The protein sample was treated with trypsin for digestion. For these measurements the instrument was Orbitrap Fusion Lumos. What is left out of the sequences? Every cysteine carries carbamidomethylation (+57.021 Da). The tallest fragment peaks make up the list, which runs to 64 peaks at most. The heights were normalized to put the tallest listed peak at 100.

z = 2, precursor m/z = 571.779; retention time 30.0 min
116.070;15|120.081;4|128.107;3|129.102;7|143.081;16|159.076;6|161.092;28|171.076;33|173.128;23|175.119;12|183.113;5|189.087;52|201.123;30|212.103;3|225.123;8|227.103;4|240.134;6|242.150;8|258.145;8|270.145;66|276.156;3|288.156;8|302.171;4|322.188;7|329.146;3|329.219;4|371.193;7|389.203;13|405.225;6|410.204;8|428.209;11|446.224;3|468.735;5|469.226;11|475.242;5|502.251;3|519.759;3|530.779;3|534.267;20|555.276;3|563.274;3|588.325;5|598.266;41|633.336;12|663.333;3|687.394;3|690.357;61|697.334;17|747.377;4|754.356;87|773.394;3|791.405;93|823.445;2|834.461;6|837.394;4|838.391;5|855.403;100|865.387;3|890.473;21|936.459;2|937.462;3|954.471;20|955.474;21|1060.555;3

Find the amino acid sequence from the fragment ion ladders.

Precursor at m/z 571.779 and 2+, hence neutral mass 1141.543 Da.

The y ladder begins at 19.018 (water plus a proton) and is read from the C-terminus:
y1 175.119: +156.101 = R
y2 322.188: +147.069 = F
y3 469.226: +147.038 = M(+15.99)
y4 598.266: +129.040 = E
y5 697.334: +99.068 = V
y6 754.356: +57.022 = G
y7 855.403: +101.047 = T
y8 954.471: +99.068 = V
Whole peptide (MH+) minus the last y ion: 188.08 = perhaps G + M, or S + T (order unknown)

From the N-terminus, the b series, with one proton (1.007) as its origin:
b2 189.087: +188.080 = perhaps G + M, or S + T (order unknown)
b3 288.156: +99.069 = V
b4 389.203: +101.047 = T
b5 446.224: +57.021 = G

That gives [188.080 Da]VTGVEM[Oxidation]FR; these steps do not settle the rest.

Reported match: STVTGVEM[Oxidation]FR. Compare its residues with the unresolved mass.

Gap 188.080 -> ST (188.080)
Whole peptide: calculated 1141.544 Da, measured 1141.543.

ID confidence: 0.99
Peak assignments: {"F immonium": 120.081, "TG internal": 159.076, "a2": 161.092, "b2-H2O": 171.076, "TV-CO internal": 173.128, "y1": 175.119, "TV-H2O internal": 183.113, "b2": 189.087, "TV internal": 201.123, "VTG-H2O internal": 240.134, "VTG internal": 258.145, "b3-H2O": 270.145, "b3": 288.156, "TVT internal": 302.171, "y2": 322.188, "b4-H2O": 371.193, "b4": 389.203, "y3-CH4SO": 405.225, "y7(2+)": 428.209, "b5": 446.224, "y8-H2O(2+)": 468.735, "y3": 469.226, "y4-CH4SO": 534.267, "y4": 598.266, "y5-CH4SO": 633.336, "y6-CH4SO": 690.357, "y5": 697.334, "y6": 754.356, "y7-CH4SO": 791.405, "y7-H2O": 837.394, "y7": 855.403, "y8-CH4SO": 890.473, "y8-H2O": 936.459, "y8-H2O isotope": 937.462, "y8": 954.471, "y8 isotope": 955.474}
Likely interfering peptide: QEGKPNPEFVLHYR, 3+, precursor 571.96. Ions: y3 475.242, y4 588.325, y5 687.394, y6 834.461, y8 1060.555